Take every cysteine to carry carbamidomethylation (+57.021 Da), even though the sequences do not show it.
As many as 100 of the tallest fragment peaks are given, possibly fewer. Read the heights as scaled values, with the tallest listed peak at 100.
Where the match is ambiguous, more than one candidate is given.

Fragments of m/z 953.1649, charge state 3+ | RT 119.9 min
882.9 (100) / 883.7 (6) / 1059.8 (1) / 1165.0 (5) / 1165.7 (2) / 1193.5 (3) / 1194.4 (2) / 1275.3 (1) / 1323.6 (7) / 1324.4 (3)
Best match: IVPYGPIEISPAAQGVHYGQ[Deamidated]SVFEGLK [unlikely, 25%]; or IVPYGPIEISPAAQ[Deamidated]GVHYGQSVFEGLK [unlikely, 25%]; or another sequence or form [possible, 50%]
Peak annotations (top candidate): 1165.0: y22++, 1193.5: y23++, 1323.6: y25++, 882.9: y25+++

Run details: The sample comes from Staphylococcus aureus subsp. aureus str. Newman. Sample details: strain: Newman; material: cells; medium: chemically defined medium without methionine; treatment: methionine addition after methionine deprivation; dose: 10 mM methionine; time: 240 min after methionine addition; method: Orbitrap Elite, label-free. The enzyme used for digestion was trypsin. The fragmentation method was CID. Fragment masses are of low resolution, good to about 0.5 m/z.